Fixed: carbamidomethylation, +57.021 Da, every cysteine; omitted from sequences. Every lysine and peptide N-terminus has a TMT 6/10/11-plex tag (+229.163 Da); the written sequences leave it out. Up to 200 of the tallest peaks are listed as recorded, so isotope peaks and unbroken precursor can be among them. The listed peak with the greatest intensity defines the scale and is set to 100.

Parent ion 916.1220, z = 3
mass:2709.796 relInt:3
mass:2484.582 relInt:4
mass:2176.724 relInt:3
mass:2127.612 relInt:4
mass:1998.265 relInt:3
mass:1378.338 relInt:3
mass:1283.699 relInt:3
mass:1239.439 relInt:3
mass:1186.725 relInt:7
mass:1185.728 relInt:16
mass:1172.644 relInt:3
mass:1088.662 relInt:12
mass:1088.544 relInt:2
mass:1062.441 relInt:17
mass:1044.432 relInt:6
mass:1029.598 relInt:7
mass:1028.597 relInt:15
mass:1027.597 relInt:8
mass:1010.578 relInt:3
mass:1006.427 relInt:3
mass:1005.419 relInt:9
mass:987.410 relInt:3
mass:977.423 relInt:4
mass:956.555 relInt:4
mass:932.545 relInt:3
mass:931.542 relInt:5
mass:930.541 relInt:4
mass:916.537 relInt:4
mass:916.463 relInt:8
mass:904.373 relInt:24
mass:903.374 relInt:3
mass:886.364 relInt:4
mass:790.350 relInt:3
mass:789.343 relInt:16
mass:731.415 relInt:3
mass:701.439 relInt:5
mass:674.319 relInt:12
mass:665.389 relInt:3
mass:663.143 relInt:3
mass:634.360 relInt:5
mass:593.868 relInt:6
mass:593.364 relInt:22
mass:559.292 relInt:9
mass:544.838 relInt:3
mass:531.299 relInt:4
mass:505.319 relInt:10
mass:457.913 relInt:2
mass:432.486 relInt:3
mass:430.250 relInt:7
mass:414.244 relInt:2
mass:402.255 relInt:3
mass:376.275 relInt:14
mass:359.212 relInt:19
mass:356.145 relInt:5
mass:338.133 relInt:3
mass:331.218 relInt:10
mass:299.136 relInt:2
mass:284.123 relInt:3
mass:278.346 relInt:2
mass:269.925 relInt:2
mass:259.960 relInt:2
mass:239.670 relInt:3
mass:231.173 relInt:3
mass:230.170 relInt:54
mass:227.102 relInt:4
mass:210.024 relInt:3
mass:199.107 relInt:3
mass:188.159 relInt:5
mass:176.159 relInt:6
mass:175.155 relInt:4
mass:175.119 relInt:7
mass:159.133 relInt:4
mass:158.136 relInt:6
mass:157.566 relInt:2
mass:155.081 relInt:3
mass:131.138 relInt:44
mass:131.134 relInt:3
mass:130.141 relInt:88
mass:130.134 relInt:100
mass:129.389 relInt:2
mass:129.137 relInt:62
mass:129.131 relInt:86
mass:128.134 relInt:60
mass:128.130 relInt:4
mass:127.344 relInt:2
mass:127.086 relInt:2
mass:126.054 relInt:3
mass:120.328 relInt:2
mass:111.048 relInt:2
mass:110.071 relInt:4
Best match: EAEDDDTGPEEGSPPKEEK (firm)
PTMs: only the fixed ones; Precursor error: +0.2 ppm; Explained intensity: 81%; Bond coverage: 14 of 18; Source protein: Trans-Golgi network integral membrane protein 2 (TGOLN2, O43493); Location: 325-343
Matched peaks: {"127.09": "int. GP-CO", "128.13": "reporter", "128.13": "reporter", "129.13": "reporter", "129.14": "reporter", "130.13": "reporter", "130.14": "reporter", "131.13": "reporter", "131.14": "reporter", "155.08": "int. GP", "199.11": "int. PE-CO", "227.10": "int. PE", "230.17": "whole tag", "231.17": "whole tag isotope", "284.12": "int. GPE", "331.22": "a1", "338.13": "int. PEE-H2O", "356.15": "int. PEE", "359.21": "b1", "376.28": "y1", "402.26": "a2", "430.25": "b2", "505.32": "y2", "531.30": "a3", "544.84": "y5^2+", "559.29": "b3", "593.36": "y6^2+", "593.87": "y6^2+ isotope", "634.36": "y3", "665.39": "y8^2+", "674.32": "b4", "789.34": "b5", "790.35": "b5 isotope", "886.36": "b6-H2O", "904.37": "b6", "977.42": "a7", "987.41": "b7-H2O", "1005.42": "b7", "1006.43": "b7 isotope", "1044.43": "b8-H2O", "1062.44": "b8", "1088.66": "y5", "1185.73": "y6", "1186.73": "y6 isotope"}

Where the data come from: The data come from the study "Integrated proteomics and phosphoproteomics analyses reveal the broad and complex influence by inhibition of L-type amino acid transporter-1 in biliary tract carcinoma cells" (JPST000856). The origin of the sample is Homo sapiens. Experimental condition: strain: KKU-100; material: biliary tract cancer cells; extract: whole proteome. Peptides were produced with trypsin as the protease. Data were collected on Q Exactive.